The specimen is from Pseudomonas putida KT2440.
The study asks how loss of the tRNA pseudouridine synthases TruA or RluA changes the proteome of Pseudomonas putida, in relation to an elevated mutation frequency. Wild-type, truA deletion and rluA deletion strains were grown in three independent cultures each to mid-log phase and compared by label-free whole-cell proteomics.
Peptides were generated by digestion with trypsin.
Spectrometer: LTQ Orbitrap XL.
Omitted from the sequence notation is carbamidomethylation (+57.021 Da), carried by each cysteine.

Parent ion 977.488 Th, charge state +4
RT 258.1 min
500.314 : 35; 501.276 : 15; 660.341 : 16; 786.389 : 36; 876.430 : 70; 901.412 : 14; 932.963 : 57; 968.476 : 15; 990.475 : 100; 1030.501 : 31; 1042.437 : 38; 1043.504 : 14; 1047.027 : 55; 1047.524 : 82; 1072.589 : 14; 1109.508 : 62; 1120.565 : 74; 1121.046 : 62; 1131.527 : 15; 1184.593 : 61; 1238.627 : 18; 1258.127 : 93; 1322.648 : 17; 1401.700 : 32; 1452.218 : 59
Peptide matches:
#1 FSEELVLWTSAQFQFIDLPDRFCTGSSIMPQKK with an M+1 precursor - moderate, 75%
#2 FSEELVLWTSAQ[Deamidated]FQFIDLPDRFCTGSSIMPQKK - very weak, 10%
Protein: Argininosuccinate lyase (argH, P59618)
Residues: 257-289
Measured neutral mass: 3905.923 Da (M+1 peak)
Assigned peaks for the leading candidate: 500.314: y4+, 876.430: y15++, 932.963: y16++, 990.475: y17++, 1047.027: y18++, 1047.524: y18++ isotope, 1120.565: y19++, 1184.593: y20++, 1258.127: y21++